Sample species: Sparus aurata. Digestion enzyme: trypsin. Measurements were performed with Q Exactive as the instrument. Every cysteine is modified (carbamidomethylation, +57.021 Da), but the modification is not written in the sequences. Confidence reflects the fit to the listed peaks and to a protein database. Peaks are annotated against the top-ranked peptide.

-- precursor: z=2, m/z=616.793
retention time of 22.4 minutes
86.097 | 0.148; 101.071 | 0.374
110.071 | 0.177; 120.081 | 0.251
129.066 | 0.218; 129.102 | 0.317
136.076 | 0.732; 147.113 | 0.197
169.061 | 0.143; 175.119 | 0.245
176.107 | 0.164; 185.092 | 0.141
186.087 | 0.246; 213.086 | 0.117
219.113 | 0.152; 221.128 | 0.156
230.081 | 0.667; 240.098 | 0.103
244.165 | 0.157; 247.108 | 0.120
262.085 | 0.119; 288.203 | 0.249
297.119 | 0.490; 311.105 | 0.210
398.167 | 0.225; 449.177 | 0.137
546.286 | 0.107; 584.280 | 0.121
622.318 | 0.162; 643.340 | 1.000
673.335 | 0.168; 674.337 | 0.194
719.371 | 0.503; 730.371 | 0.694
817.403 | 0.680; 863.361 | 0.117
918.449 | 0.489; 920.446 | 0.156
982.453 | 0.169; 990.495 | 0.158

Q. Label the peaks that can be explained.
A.
m/z 175.119: y(1) +R
m/z 288.203: y(2) +I
m/z 546.286: y(4) +EE
m/z 643.340: y(5) +P
m/z 730.371: y(6) +S
m/z 817.403: y(7) +S
m/z 918.449: y(8) +T
m/z 169.061: b(2)-H2O
m/z 297.119: b(3)-H2O
m/z 398.167: b(4)-H2O
m/z 185.092: internal-SP
m/z 186.087: internal-GQ
m/z 86.097: immonium L/I
m/z 101.071: immonium Q

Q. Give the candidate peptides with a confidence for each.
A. EGQTSSPEEIR (prob. 99%)

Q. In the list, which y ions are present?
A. y1, y2, y4, y5, y6, y7 and y8.

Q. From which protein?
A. Medium-chain acyl-CoA ligase ACSF2, mitochondrial (ACSF2, A0A671Z055), residues 553 to 563.

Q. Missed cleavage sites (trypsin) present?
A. Missed cleavages: none.